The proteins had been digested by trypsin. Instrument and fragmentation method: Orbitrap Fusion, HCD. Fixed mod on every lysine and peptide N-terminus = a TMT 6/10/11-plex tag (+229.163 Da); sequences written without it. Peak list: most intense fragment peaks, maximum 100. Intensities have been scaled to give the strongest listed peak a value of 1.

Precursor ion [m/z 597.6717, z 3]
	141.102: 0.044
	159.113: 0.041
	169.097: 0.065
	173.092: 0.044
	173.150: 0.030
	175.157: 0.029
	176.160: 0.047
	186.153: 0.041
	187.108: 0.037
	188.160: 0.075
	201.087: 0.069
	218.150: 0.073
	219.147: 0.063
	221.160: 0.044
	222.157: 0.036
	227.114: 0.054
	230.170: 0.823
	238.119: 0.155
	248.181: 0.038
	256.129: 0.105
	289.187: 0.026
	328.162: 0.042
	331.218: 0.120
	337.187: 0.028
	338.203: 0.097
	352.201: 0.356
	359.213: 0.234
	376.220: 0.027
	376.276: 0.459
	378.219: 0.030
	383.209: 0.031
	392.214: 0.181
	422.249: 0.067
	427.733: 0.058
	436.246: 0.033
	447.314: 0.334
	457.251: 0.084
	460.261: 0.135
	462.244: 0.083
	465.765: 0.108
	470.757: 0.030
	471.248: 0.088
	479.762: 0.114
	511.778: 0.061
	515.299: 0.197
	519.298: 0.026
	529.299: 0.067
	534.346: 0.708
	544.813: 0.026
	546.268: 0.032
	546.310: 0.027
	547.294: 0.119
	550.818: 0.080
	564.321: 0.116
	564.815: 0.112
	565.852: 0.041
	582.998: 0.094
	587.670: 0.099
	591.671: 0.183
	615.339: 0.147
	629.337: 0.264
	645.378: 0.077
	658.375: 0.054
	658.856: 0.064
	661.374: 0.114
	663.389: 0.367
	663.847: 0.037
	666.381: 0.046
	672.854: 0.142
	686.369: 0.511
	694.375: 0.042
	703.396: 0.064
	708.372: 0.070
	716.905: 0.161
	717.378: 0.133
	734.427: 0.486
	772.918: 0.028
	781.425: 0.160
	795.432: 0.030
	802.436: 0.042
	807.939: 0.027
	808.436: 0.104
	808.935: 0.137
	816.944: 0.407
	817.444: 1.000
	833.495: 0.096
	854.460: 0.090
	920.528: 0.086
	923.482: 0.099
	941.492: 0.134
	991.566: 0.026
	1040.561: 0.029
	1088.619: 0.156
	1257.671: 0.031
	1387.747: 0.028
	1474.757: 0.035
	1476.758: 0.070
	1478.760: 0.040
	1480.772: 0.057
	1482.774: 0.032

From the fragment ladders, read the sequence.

The precursor, m/z 597.6717 with charge state 3+, has neutral mass 1789.993 Da.

y series, C-terminal end first, starting from the mass of water plus a proton (19.018):
y1 376.276: +357.258 = K(+229.16)
y2 447.314: +71.038 = A
y3 534.346: +87.032 = S
y4 663.389: +129.043 = E
y5 734.427: +71.038 = A
y6 833.495: +99.068 = V
y7 920.528: +87.033 = S
y8 991.566: +71.038 = A
y9 1088.619: +97.053 = P
Remainder from the last y ion to MH+: 702.38 = an unresolved gap

Beginning at a proton (1.007), read the b ions from the N-terminus:
b1 359.213: +358.206 = E with the terminal +229.16
b2 460.261: +101.048 = T
b3 547.294: +87.033 = S
b4 703.396: +156.102 = R
b(n) 1257.671: +554.275 = an unresolved gap
What remains between the final b ion and the whole peptide (MH+, less water)? 515.32 = an unresolved gap

Match = ETSRPASVAESAK, mass (calc.) = 1789.994 Da.

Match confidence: 99%
Fragment matches:
141.102 → internal-PA-CO
159.113 → internal-SV-CO
169.097 → internal-PA
173.092 → internal-AE-CO
187.108 → internal-SV
201.087 → internal-AE
230.170 → whole tag
238.119 → internal-PAS-H2O
256.129 → internal-PAS
331.218 → a(1)
352.201 → b(4)++
359.213 → b(1)
376.276 → y(1)
392.214 → b(5)-NH3++
427.733 → b(6)-NH3++
436.246 → b(6)++
447.314 → y(2)
460.261 → b(2)
470.757 → b(7)-H2O++
471.248 → b(7)-NH3++
479.762 → b(7)++
519.298 → a(3)
529.299 → b(8)++
534.346 → y(3)
544.813 → y(9)++
547.294 → b(3)
564.815 → b(9)++
591.671 → parent-H2O+++
629.337 → b(10)++
645.378 → y(4)-H2O
663.389 → y(4)
663.847 → b(11)-H2O++
666.381 → y(11)++
672.854 → b(11)++
686.369 → b(4)-NH3
703.396 → b(4)
708.372 → b(12)++
716.905 → y(12)++
734.427 → y(5)
833.495 → y(6)
854.460 → b(6)-NH3
920.528 → y(7)
941.492 → b(7)-NH3
991.566 → y(8)
1040.561 → b(8)-NH3
1088.619 → y(9)
1257.671 → b(10)